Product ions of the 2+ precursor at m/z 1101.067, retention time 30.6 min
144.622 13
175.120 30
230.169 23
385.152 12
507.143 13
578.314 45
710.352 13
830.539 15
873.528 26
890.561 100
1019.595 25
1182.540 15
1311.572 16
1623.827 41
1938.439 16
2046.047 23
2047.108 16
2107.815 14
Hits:
#1 (tmtpro)-SADC(cam)SVEEEPWK(tmtpro)R: 0.90
Elemental formula: C82[13C]14H151N21[15N]4O31S
Measured neutral mass: 2200.119 Da
Order taken from the database: S1-D3, C4-E8, P10-K12
Assigned peaks: 175.120 is y1+, 890.561 is y4+, 1019.595 is y5+, 1623.827 is y10+, 578.314 is b3+, 1182.540 is b8+, 1311.572 is b9+, 873.528 is y4-NH3+

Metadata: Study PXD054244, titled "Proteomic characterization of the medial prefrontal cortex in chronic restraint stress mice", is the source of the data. Sample species: Mus musculus. Peptides were produced with trypsin as the protease. Data were collected on Orbitrap Fusion Lumos.